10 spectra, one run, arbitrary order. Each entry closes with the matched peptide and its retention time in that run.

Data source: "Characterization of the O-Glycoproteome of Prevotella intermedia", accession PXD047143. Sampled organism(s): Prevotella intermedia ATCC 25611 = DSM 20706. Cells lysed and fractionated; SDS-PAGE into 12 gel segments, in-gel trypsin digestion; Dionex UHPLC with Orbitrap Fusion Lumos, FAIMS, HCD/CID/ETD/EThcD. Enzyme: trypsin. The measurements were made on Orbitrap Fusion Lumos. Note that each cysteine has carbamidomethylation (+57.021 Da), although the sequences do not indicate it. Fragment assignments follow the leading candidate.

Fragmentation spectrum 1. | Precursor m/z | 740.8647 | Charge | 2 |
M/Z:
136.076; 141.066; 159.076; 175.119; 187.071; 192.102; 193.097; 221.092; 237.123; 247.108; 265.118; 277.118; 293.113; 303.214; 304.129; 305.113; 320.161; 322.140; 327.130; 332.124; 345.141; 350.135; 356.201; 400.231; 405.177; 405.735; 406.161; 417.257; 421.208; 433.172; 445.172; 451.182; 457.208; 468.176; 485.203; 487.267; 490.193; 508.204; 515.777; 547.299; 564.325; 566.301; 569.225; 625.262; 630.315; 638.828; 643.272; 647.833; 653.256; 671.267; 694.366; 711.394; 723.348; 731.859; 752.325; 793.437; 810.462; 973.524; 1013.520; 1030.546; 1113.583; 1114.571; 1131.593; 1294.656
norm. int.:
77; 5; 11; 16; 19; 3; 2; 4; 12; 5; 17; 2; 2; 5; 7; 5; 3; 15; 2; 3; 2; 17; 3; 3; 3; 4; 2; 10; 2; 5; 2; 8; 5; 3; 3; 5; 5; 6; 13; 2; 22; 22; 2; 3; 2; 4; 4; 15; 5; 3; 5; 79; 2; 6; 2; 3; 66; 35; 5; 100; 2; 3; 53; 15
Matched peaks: 175.119 (y1), 303.214 (y2), 417.257 (y3), 564.325 (y4), 711.394 (y5), 810.462 (y6), 405.735 (y6^2+), 973.524 (y7), 487.267 (y7^2+), 1030.546 (y8), 515.777 (y8^2+), 1131.593 (y9), 566.301 (y9^2+), 1294.656 (y10), 647.833 (y10^2+), 187.071 (b2), 350.135 (b3), 451.182 (b4), 508.204 (b5), 671.267 (b6), 400.231 (y3-NH3), 547.299 (y4-NH3), 694.366 (y5-NH3), 793.437 (y6-NH3), 1013.520 (y8-NH3), 1113.583 (y9-H2O), 1114.571 (y9-NH3), 638.828 (y10-H2O^2+), 332.124 (b3-H2O), 433.172 (b4-H2O), 490.193 (b5-H2O), 653.256 (b6-H2O), 752.325 (b7-H2O), 159.076 (a2), 322.140 (a3), 643.272 (a6), 731.859 (precursor-H2O^2+), 193.097 (int GY-CO), 221.092 (int GY), 237.123 (int YT-CO), 247.108 (int YT-H2O), 265.118 (int YT), 293.113 (int EY), 320.161 (int GYV), 421.208 (int TGYV), 485.203 (int YTGY), 136.076 (Imm-Y)
Matches:
1) GEYTGYVFFNKR (0.99)
RT: 34.9 min

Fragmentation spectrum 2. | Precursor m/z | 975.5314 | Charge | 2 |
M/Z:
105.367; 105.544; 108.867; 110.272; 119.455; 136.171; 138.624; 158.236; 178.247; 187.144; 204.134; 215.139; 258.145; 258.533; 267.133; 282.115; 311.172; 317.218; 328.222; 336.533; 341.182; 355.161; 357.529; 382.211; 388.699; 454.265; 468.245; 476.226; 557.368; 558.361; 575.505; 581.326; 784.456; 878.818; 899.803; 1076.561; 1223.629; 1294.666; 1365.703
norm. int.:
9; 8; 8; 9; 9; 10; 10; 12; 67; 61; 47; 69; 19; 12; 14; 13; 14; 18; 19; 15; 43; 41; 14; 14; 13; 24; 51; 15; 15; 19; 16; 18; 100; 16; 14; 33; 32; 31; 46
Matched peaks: 204.134 (y2), 317.218 (y3), 558.361 (y5), 784.456 (y7), 1076.561 (y9), 1223.629 (y10), 1294.666 (y11), 1365.703 (y12), 215.139 (b2), 328.222 (b3), 454.265 (b5-H2O), 187.144 (a2), 258.145 (int LSG), 355.161 (int PEQ), 468.245 (int PEQL), 581.326 (int PEQLI)
Matches:
1) TILSGIAAFYEPEQLIGK (0.99)
RT: 56.5 min

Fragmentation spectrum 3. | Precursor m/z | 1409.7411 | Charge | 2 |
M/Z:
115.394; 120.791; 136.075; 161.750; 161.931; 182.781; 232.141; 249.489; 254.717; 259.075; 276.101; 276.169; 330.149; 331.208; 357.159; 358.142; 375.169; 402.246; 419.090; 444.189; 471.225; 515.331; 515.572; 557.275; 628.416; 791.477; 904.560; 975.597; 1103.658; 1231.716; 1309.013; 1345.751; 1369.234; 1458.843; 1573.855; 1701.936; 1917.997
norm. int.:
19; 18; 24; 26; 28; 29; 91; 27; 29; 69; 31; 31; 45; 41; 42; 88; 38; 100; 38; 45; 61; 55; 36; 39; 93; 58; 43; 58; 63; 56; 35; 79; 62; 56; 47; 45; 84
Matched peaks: 232.141 (y2), 331.208 (y3), 402.246 (y4), 515.331 (y5), 628.416 (y6), 791.477 (y7), 904.560 (y8), 975.597 (y9), 1103.658 (y10), 1231.716 (y11), 1345.751 (y12), 1458.843 (y13), 1573.855 (y14), 1701.936 (y15), 1917.997 (y17), 276.101 (b2), 375.169 (b3), 259.075 (b2-NH3), 357.159 (b3-H2O), 358.142 (b3-NH3), 471.225 (b4-NH3), 557.275 (b5-H2O), 136.075 (Imm-Y)
Matches:
1) QM[+15.9949]VLSVLNSEQDLNQQALYLLAVGR (0.99)
RT: 58.9 min

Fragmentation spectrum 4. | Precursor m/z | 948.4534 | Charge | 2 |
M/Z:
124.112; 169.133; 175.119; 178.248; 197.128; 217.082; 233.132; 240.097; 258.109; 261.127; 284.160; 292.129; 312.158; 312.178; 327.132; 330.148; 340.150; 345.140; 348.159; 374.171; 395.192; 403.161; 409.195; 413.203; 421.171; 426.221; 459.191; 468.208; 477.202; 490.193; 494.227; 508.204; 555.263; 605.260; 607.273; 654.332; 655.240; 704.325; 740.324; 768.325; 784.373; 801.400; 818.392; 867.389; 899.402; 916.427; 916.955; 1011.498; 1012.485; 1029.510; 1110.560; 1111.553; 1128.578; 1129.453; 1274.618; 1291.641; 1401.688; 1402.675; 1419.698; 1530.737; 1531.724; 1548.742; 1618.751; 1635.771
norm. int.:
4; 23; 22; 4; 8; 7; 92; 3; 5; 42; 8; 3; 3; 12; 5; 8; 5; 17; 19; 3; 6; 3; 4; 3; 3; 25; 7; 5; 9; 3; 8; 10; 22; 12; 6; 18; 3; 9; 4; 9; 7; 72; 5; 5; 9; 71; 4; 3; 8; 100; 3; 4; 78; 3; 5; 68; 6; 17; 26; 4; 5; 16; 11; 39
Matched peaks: 175.119 (y1), 312.178 (y2), 426.221 (y3), 555.263 (y4), 654.332 (y5), 801.400 (y6), 916.427 (y7), 1029.510 (y8), 1128.578 (y9), 1291.641 (y10), 1419.698 (y11), 1548.742 (y12), 1635.771 (y13), 818.392 (y13^2+), 261.127 (b2), 348.159 (b3), 477.202 (b4), 605.260 (b5), 768.325 (b6), 867.389 (b7), 409.195 (y3-NH3), 784.373 (y6-NH3), 899.402 (y7-NH3), 1011.498 (y8-H2O), 1012.485 (y8-NH3), 1110.560 (y9-H2O), 1111.553 (y9-NH3), 1274.618 (y10-NH3), 1401.688 (y11-H2O), 1402.675 (y11-NH3), 1530.737 (y12-H2O), 1531.724 (y12-NH3), 1618.751 (y13-NH3), 197.128 (b2-CH4SO), 284.160 (b3-CH4SO), 330.148 (b3-H2O), 413.203 (b4-CH4SO), 459.191 (b4-H2O), 704.325 (b6-CH4SO), 233.132 (a2), 740.324 (a6), 217.082 (int SE), 240.097 (int EQ-H2O), 258.109 (int EQ), 292.129 (int QY), 327.132 (int SEQ-H2O), 345.140 (int SEQ), 403.161 (int EQY-H2O), 421.171 (int EQY), 508.204 (int SEQY)
Matches:
1) M[+15.9949]ISEQYVIDFVENHR (0.99)
RT: 46.7 min

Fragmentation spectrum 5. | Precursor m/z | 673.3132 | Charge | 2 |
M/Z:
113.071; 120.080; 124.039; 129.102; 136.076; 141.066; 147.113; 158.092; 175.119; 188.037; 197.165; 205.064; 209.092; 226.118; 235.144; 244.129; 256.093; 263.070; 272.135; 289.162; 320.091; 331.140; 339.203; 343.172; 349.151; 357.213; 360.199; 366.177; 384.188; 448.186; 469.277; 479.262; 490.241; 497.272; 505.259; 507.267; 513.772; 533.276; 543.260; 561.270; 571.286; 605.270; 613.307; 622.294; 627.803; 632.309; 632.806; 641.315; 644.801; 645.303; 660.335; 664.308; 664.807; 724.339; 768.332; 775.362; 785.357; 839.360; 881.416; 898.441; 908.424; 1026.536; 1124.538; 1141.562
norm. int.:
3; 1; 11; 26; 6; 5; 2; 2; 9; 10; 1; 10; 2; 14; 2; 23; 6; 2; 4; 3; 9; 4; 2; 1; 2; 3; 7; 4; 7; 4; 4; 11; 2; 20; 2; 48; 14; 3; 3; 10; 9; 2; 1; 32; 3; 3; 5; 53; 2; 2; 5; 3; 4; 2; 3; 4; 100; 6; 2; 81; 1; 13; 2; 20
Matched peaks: 175.119 (y1), 289.162 (y2), 360.199 (y3), 507.267 (y4), 622.294 (y5), 785.357 (y6), 898.441 (y7), 1026.536 (y8), 513.772 (y8^2+), 1141.562 (y9), 571.286 (y9^2+), 644.801 (y10^2+), 205.064 (b2), 320.091 (b3), 448.186 (b4), 561.270 (b5), 724.339 (b6), 839.360 (b7), 158.092 (y1-NH3), 272.135 (y2-NH3), 343.172 (y3-NH3), 490.241 (y4-NH3), 605.270 (y5-NH3), 768.332 (y6-NH3), 881.416 (y7-NH3), 505.259 (y8-NH3^2+), 1124.538 (y9-NH3), 141.066 (b2-CH4SO), 256.093 (b3-CH4SO), 384.188 (b4-CH4SO), 497.272 (b5-CH4SO), 543.260 (b5-H2O), 660.335 (b6-CH4SO), 775.362 (b7-CH4SO), 533.276 (a5), 641.315 (precursor-CH4SO^2+), 664.308 (precursor-H2O^2+), 664.807 (precursor-NH3^2+), 244.129 (int DK), 263.070 (int M[+15.9949]D), 357.213 (int DKL), 120.080 (Imm-F), 136.076 (Imm-Y), 645.303 (y10^2+ M+1)
Matches:
1) GM[+15.9949]DKLYDFANR (0.99)
RT: 29.9 min

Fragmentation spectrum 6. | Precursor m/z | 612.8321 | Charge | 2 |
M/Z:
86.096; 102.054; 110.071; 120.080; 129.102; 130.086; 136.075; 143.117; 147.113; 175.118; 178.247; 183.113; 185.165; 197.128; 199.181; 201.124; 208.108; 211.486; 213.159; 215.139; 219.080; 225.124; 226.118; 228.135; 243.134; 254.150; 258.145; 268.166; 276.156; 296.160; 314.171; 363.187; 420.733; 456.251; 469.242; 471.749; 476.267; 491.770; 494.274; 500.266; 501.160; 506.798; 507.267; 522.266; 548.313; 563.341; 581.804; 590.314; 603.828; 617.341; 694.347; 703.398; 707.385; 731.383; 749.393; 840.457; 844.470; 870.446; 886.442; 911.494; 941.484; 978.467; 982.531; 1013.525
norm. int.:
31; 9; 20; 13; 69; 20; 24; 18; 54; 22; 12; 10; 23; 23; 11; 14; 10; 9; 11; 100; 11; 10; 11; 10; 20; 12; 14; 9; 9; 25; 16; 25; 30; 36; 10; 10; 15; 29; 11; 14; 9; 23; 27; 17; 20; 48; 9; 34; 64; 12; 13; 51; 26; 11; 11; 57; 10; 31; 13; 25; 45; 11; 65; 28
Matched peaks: 147.113 (y1), 276.156 (y2), 363.187 (y3), 476.267 (y4), 590.314 (y5), 703.398 (y6), 840.457 (y7), 420.733 (y7^2+), 911.494 (y8), 456.251 (y8^2+), 982.531 (y9), 491.770 (y9^2+), 548.313 (y10^2+), 243.134 (b2), 314.171 (b3), 522.266 (b5), 749.393 (b7), 129.102 (y1-H2O), 130.086 (y1-NH3), 258.145 (y2-H2O), 225.124 (b2-H2O), 296.160 (b3-H2O), 617.341 (b6-H2O), 731.383 (b7-H2O), 844.470 (b8-H2O), 102.054 (a1), 215.139 (a2), 494.274 (a5), 603.828 (precursor-H2O^2+), 183.113 (int IS-H2O), 201.124 (int IS), 228.135 (int LN), 86.096 (Imm-L/I), 110.071 (Imm-H)
Matches:
1) EIAAHLNISEK (0.99)
RT: 28.3 min

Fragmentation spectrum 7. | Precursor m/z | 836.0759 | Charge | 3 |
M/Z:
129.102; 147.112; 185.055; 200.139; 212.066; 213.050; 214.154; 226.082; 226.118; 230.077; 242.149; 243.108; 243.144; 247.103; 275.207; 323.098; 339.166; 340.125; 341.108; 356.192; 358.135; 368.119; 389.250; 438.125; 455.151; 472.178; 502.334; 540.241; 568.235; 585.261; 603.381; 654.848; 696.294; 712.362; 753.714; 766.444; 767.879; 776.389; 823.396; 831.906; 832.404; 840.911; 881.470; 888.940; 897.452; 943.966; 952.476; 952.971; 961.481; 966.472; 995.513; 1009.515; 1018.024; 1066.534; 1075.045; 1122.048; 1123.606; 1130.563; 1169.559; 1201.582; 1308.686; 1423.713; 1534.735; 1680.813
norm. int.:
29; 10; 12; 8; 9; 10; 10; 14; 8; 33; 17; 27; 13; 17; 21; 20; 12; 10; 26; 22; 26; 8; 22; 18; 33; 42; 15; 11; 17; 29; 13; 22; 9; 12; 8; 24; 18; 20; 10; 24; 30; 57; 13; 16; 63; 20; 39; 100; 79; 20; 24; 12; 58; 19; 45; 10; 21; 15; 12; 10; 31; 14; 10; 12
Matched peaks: 147.112 (y1), 275.207 (y2), 389.250 (y3), 502.334 (y4), 603.381 (y5), 766.444 (y6), 881.470 (y7), 995.513 (y8), 1123.606 (y9), 1308.686 (y11), 654.848 (y11^2+), 1423.713 (y12), 712.362 (y12^2+), 776.389 (y13^2+), 1680.813 (y14), 840.911 (y14^2+), 897.452 (y15^2+), 961.481 (y16^2+), 1018.024 (y17^2+), 1075.045 (y18^2+), 230.077 (b2), 358.135 (b3), 472.178 (b4), 585.261 (b5), 129.102 (y1-H2O), 1534.735 (y13-NH3), 767.879 (y13-NH3^2+), 831.906 (y14-H2O^2+), 832.404 (y14-NH3^2+), 888.940 (y15-NH3^2+), 952.476 (y16-H2O^2+), 952.971 (y16-NH3^2+), 1009.515 (y17-NH3^2+), 1066.534 (y18-NH3^2+), 1130.563 (y19-NH3^2+), 212.066 (b2-H2O), 213.050 (b2-NH3), 340.125 (b3-H2O), 341.108 (b3-NH3), 455.151 (b4-NH3), 568.235 (b5-NH3), 696.294 (b6-NH3), 214.154 (int IQ-CO), 242.149 (int IQ), 243.108 (int NQ), 243.144 (int KN), 356.192 (int QNI)
Matches:
1) DNQNIQIEQDGQKNDYTLNKK (0.99)
RT: 26.9 min

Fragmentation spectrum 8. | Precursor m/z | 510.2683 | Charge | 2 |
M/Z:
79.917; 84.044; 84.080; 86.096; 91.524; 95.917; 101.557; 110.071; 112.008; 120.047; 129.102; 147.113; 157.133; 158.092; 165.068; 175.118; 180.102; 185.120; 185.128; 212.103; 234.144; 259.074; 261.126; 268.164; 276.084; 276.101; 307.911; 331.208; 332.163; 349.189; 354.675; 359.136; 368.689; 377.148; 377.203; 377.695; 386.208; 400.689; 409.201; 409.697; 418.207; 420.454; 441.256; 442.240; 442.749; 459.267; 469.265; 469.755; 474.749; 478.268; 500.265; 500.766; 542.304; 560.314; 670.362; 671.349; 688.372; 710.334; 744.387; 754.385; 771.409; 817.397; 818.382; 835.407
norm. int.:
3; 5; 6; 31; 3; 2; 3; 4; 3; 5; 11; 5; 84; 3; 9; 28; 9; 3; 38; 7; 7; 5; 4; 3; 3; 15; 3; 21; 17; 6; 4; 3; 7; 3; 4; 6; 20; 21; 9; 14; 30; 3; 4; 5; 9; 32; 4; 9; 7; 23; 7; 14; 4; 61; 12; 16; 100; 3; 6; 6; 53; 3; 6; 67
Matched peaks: 175.118 (y1), 331.208 (y3), 459.267 (y4), 560.314 (y5), 688.372 (y6), 835.407 (y7), 418.207 (y7^2+), 474.749 (y8^2+), 185.128 (b2), 332.163 (b3), 158.092 (y1-NH3), 441.256 (y4-H2O), 442.240 (y4-NH3), 542.304 (y5-H2O), 670.362 (y6-H2O), 671.349 (y6-NH3), 771.409 (y7-CH4SO), 817.397 (y7-H2O), 818.382 (y7-NH3), 386.208 (y7-CH4SO^2+), 409.201 (y7-H2O^2+), 409.697 (y7-NH3^2+), 442.749 (y8-CH4SO^2+), 268.164 (b3-CH4SO), 157.133 (a2), 478.268 (precursor-CH4SO^2+), 261.126 (int LM[+15.9949]), 276.101 (int M[+15.9949]Q), 359.136 (int M[+15.9949]QT-H2O), 377.148 (int M[+15.9949]QT), 84.044 (Imm-Q-NH3), 86.096 (Imm-L/I)
Matches:
1) ALM[+15.9949]QTQGVR (0.99)
RT: 20.7 min

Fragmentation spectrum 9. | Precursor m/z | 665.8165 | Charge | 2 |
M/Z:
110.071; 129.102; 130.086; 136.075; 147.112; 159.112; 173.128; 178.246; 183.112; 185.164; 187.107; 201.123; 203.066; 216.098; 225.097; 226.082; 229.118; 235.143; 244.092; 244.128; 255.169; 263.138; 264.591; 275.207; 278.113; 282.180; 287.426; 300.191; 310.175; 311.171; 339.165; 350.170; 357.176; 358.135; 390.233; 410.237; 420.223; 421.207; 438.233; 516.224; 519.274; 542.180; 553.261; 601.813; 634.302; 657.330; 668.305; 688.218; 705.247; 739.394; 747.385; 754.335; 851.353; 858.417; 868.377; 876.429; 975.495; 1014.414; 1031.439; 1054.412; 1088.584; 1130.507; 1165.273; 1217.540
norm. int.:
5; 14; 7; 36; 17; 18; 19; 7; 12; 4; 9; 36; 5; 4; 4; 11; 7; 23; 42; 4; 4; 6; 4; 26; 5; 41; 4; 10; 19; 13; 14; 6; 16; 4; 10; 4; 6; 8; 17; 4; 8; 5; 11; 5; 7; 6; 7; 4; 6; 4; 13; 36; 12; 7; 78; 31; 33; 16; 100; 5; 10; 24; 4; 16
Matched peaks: 147.112 (y1), 310.175 (y2), 438.233 (y3), 553.261 (y4), 754.335 (y6), 868.377 (y7), 1031.439 (y8), 516.224 (y8^2+), 1130.507 (y9), 1217.540 (y10), 201.123 (b2), 300.191 (b3), 129.102 (y1-H2O), 130.086 (y1-NH3), 420.223 (y3-H2O), 421.207 (y3-NH3), 851.353 (y7-NH3), 1014.414 (y8-NH3), 183.112 (b2-H2O), 282.180 (b3-H2O), 173.128 (a2), 159.112 (int SV-CO), 187.107 (int SV), 235.143 (int VY-CO), 263.138 (int VY), 278.113 (int YN), 350.170 (int SVY), 358.135 (int NDQ), 136.075 (Imm-Y)
Matches:
1) LSVYNSNDQYK (0.99)
Looks chimeric with: ENIVELDEDKK (2+), giving 244.092 (b2), 275.207 (y2), 357.176 (b3), 390.233 (y3), 519.274 (y4), 634.302 (y5), 747.385 (y6), 876.429 (y7), 975.495 (y8), 1088.584 (y9)
RT: 28.0 min

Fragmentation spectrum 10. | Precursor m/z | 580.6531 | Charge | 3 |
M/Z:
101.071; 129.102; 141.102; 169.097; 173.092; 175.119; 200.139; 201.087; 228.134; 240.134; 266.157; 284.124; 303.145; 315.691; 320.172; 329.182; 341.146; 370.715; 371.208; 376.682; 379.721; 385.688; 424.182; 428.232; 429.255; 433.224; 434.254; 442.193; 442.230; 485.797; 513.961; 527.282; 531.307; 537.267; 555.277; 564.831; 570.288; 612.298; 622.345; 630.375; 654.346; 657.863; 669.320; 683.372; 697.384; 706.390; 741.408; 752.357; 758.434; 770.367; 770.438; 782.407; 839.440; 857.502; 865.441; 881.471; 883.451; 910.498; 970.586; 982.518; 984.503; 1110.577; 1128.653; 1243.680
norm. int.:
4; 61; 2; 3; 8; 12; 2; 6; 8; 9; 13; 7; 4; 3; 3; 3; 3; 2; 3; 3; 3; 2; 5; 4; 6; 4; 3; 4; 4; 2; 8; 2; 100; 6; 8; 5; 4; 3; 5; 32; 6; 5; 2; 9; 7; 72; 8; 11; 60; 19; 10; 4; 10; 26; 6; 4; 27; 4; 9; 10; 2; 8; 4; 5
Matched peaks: 175.119 (y1), 434.254 (y3), 531.307 (y4), 266.157 (y4^2+), 630.375 (y5), 315.691 (y5^2+), 758.434 (y6), 379.721 (y6^2+), 857.502 (y7), 429.255 (y7^2+), 970.586 (y8), 485.797 (y8^2+), 1128.653 (y10), 564.831 (y10^2+), 1243.680 (y11), 622.345 (y11^2+), 657.863 (y12^2+), 706.390 (y13^2+), 770.438 (y14^2+), 513.961 (y14^3+), 201.087 (b2), 329.182 (b3), 612.298 (b6), 669.320 (b7), 770.367 (b8), 385.688 (b8^2+), 883.451 (b9), 442.230 (b9^2+), 982.518 (b10), 1110.577 (b11), 741.408 (y6-NH3), 371.208 (y6-NH3^2+), 697.384 (y13-H2O^2+), 240.134 (b5-H2O^2+), 752.357 (b8-H2O), 376.682 (b8-H2O^2+), 865.441 (b9-H2O), 433.224 (b9-H2O^2+), 173.092 (a2), 141.102 (int PA-CO), 169.097 (int PA), 200.139 (int VQ-CO), 228.134 (int VQ), 284.124 (int PAD), 341.146 (int PADG), 442.193 (int PADGT), 555.277 (int PADGTL), 101.071 (Imm-Q)
Matches:
1) AEKPADGTLVQVPMKR (0.99)
RT: 27.7 min